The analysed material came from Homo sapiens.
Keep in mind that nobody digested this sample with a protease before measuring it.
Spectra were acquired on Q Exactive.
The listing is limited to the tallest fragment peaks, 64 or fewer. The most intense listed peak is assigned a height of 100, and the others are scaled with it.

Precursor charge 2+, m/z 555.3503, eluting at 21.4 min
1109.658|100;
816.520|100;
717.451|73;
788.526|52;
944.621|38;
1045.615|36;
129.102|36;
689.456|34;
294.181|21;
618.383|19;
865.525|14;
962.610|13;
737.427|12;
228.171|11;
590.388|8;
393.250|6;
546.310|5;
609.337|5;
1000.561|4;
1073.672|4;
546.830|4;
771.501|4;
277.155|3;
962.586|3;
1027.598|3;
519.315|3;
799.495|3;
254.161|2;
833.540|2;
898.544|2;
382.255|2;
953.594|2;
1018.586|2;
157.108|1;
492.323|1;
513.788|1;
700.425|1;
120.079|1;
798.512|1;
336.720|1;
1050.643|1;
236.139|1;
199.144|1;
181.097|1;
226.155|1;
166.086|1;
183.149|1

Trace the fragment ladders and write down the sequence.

The precursor sits at m/z 555.3503 with charge 2+, so the neutral mass is 1108.686 Da.

Stepping through the y ions from the C-terminus, beginning from water plus a proton (19.018):
y1 166.086: +147.068 = F
y2 294.181: +128.095 = K
y3 393.250: +99.069 = V
y4 492.323: +99.073 = V
y(n) 953.594: +461.271 = residues left unassigned
Last y ion to MH+: 156.10 = R

b series, N-terminal residue first, counted from a proton (1.007):
b2 254.161: +253.154 = a gap consistent with P + R
b3 382.255: +128.094 = K
b4 519.315: +137.060 = H
b5 618.383: +99.068 = V
b6 717.451: +99.068 = V
b7 816.520: +99.069 = V
b8 944.621: +128.101 = K
Last b ion to MH+ minus water: 147.06 = F

From b 254.161, y 953.594 and the neutral mass: 97.05 = P

The matching sequence is RPKHVVVKF, which has a calculated mass of 1108.687 Da.

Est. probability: 99%
Interpreted peaks: 166.09 (y1); 294.18 (y2); 393.25 (y3); 492.32 (y4); 953.59 (y8); 254.16 (b2); 382.26 (b3); 519.32 (b4); 618.38 (b5); 717.45 (b6); 816.52 (b7); 944.62 (b8); 277.16 (y2-NH3); 700.43 (b6-NH3); 798.51 (b7-H2O); 799.50 (b7-NH3); 590.39 (a5); 689.46 (a6); 788.53 (a7); 199.14 (int(VV)); 226.16 (int(PK)); 228.17 (int(VK)); 120.08 (imm. F)